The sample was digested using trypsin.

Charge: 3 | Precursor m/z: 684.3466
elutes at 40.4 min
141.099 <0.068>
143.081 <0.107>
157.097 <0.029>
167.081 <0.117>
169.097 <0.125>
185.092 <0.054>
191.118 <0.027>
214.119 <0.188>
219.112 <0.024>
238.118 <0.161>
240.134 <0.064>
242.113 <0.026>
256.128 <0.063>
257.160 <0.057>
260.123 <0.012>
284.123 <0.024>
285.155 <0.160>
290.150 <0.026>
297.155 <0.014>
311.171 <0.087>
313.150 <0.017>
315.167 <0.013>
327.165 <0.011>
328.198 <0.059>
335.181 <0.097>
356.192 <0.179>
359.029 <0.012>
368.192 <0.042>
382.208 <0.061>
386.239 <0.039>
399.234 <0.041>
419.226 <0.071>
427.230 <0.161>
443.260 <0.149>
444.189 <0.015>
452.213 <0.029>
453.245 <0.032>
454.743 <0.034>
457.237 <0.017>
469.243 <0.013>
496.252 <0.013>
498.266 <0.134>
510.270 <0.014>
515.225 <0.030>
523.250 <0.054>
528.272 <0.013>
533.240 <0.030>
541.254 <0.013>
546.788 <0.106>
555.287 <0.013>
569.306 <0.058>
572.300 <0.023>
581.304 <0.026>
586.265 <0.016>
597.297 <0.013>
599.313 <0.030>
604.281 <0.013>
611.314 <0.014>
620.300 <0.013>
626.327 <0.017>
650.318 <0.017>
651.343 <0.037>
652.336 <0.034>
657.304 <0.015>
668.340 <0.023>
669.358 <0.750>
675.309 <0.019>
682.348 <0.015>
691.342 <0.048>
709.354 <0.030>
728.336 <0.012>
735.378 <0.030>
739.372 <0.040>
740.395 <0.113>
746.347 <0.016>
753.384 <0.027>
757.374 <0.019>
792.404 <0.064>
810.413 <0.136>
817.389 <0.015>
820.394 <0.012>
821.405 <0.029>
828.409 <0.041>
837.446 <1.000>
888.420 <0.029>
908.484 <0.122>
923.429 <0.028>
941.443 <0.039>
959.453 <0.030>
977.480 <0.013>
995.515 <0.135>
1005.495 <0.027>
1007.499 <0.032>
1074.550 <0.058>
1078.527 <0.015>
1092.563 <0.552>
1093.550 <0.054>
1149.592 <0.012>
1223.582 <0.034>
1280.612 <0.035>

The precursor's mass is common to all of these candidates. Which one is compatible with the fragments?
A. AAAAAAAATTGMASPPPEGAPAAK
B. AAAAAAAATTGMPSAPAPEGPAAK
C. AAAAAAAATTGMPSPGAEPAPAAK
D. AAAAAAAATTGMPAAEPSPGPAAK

Which one? B, AAAAAAAATTGMPSAPAPEGPAAK. Matched b and y fragment ions: 17 for A, 22 for B, 17 for C and 16 for D.

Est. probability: 99%
Labelled peaks: 143.081 b2 | 157.097 int(PS-CO) | 167.081 int(PS-H2O) | 169.097 int(AP) | 185.092 int(PS) | 214.119 b3 | 238.118 int(PSA-H2O) | 240.134 int(APA) | 242.113 int(TTG-H2O) | 256.128 int(PSA) | 257.160 a4 | 260.123 int(TTG) | 284.123 int(PEG) | 285.155 b4 | 297.155 int(GPAA) | 315.167 int(AAAT) | 327.165 int(SAPA) | 328.198 a5 | 335.181 y7 2+ | 356.192 b5 | 386.239 y4 | 399.234 a6 | 419.226 y9 2+ | 427.230 b6 | 443.260 y5 | 452.213 int(PAPEG) | 454.743 y10 2+ | 498.266 b7 | 523.250 int(PEGPAA) | 546.788 y12 2+ | 569.306 b8 | 572.300 y6 | 651.343 y7-H2O | 652.336 b9-H2O | 669.358 y7 | 691.342 y15 2+ | 740.395 y8 | 753.384 b10-H2O | 810.413 b11-H2O | 837.446 y9 | 908.484 y10 | 941.443 b12-H2O | 959.453 b12 | 995.515 y11 | 1074.550 y12-H2O | 1092.563 y12